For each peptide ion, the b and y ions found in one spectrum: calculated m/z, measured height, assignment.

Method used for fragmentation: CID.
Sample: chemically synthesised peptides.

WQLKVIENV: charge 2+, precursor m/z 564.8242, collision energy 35
556.324 (I=100) [b4], 814.503 (I=79) [y7], 506.285 (I=44) [b8²⁺], 315.145 (I=38) [b2], 897.519 (I=32) [b7],
768.477 (I=31) [b6], 701.419 (I=17) [y6], 428.229 (I=16) [b3], 232.129 (I=13) [y2], 655.393 (I=11) [b5],
361.172 (I=11) [y3], 1011.562 (I=7) [b8], 474.256 (I=7) [y4], 942.562 (I=5) [y8], 573.324 (I=3) [y5],
449.263 (I=2) [b7²⁺], 351.213 (I=1) [y6²⁺], 328.200 (I=1) [b5²⁺]

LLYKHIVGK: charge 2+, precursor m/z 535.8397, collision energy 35
422.756 (I=100) [y7²⁺], 844.504 (I=97) [y7], 553.346 (I=67) [y5], 479.298 (I=53) [y8²⁺], 867.545 (I=51) [b7],
681.441 (I=35) [y6], 768.477 (I=25) [b6], 303.203 (I=24) [y3], 204.134 (I=23) [y2], 518.334 (I=22) [b4],
227.175 (I=21) [b2], 416.287 (I=13) [y4], 924.567 (I=13) [b8], 390.239 (I=9) [b3], 434.276 (I=5) [b7²⁺],
655.393 (I=4) [b5], 957.588 (I=4) [y8], 462.787 (I=4) [b8²⁺], 341.224 (I=1) [y6²⁺], 384.742 (I=1) [b6²⁺],
277.176 (I=1) [y5²⁺], 328.200 (I=1) [b5²⁺]

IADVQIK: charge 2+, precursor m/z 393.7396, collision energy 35
602.351 (I=100) [y5], 673.388 (I=32) [y6], 185.128 (I=29) [b2], 487.324 (I=6) [y4], 300.155 (I=5) [b3],
640.366 (I=2) [b6], 147.113 (I=1) [y1], 260.197 (I=1) [y2], 388.255 (I=1) [y3], 527.282 (I=1) [b5],
337.198 (I=1) [y6²⁺], 301.679 (I=1) [y5²⁺], 399.224 (I=1) [b4], 244.166 (I=1) [y4²⁺]

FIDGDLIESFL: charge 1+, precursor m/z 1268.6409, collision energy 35
1137.546 (I=100) [b10], 990.478 (I=44) [b9], 903.446 (I=23) [b8], 774.403 (I=21) [b7], 661.319 (I=15) [b6],
1008.488 (I=8) [y9], 893.461 (I=8) [y8], 548.235 (I=6) [b5], 721.413 (I=3) [y6], 608.329 (I=2) [y5],
836.440 (I=2) [y7], 1121.573 (I=1) [y10], 495.245 (I=1) [y4], 433.208 (I=1) [b4], 376.187 (I=1) [b3],
366.202 (I=1) [y3]

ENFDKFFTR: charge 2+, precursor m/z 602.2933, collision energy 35
570.303 (I=100) [y4], 537.772 (I=77) [y8²⁺], 698.398 (I=60) [y5], 423.235 (I=57) [y3], 480.751 (I=42) [y7²⁺],
813.425 (I=37) [y6], 349.703 (I=21) [y5²⁺], 960.494 (I=19) [y7], 276.167 (I=13) [y2], 244.093 (I=10) [b2],
391.161 (I=7) [b3], 391.179 (I=7) [b6²⁺], 506.188 (I=7) [b4], 407.216 (I=6) [y6²⁺], 1029.468 (I=6) [b8],
781.352 (I=6) [b6], 175.119 (I=5) [y1], 634.283 (I=4) [b5], 515.237 (I=3) [b8²⁺], 928.420 (I=3) [b7],
1074.537 (I=1) [y8]

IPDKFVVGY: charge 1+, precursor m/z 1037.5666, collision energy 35
799.471 (I=100) [b7], 856.493 (I=38) [b8], 700.403 (I=37) [b6], 601.334 (I=10) [b5], 437.239 (I=7) [y4],
712.403 (I=7) [y6], 454.266 (I=6) [b4], 827.430 (I=4) [y7], 924.483 (I=4) [y8], 584.308 (I=1) [y5],
326.171 (I=1) [b3], 338.171 (I=1) [y3]